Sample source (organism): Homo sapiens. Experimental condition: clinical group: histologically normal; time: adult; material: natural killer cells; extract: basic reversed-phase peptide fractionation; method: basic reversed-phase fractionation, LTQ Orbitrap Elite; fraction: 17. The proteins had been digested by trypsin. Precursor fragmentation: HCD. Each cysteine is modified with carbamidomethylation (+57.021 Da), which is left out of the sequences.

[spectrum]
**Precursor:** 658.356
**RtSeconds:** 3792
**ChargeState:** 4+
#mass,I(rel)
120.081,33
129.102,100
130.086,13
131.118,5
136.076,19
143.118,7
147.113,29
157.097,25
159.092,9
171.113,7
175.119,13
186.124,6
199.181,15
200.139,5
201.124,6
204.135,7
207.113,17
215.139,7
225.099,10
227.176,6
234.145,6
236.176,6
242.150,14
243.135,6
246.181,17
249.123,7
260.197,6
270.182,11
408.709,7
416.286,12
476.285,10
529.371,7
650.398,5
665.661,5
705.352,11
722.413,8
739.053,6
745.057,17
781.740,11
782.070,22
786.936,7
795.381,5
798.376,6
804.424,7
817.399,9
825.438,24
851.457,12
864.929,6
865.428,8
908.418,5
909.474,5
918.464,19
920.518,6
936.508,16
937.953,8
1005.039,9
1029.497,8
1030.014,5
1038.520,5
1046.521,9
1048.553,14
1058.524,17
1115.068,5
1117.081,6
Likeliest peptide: [Carbamyl]-ILQHSHGIEEERQDLTTALGLVK
How sure: very strong
Mods: carbamylation on the N-terminus
Intensity explained: 51%
From protein: Rho guanine nucleotide exchange factor 2 (ARHGEF2, Q92974)
Position in protein: 401-423
Neutral mass: 2629.395 Da
Ions assigned: 129.102 -> a1 | 130.086 -> y1-NH3 | 143.118 -> internal-GI-CO | 147.113 -> y1 | 157.097 -> b1 | 171.113 -> internal-GI | 215.139 -> internal-LT | 225.099 -> internal-HS | 242.150 -> internal-LQ | 243.135 -> internal-IE | 246.181 -> y2 | 270.182 -> b2 | 408.709 -> b7²⁺ | 416.286 -> y4 | 529.371 -> y5 | 722.413 -> y13²⁺ | 745.057 -> y20³⁺ | 786.936 -> y14²⁺ | 825.438 -> y22³⁺ | 851.457 -> y15²⁺ | 936.508 -> y17²⁺ | 1005.039 -> y18²⁺ | 1048.553 -> y19²⁺ | 1117.081 -> y20²⁺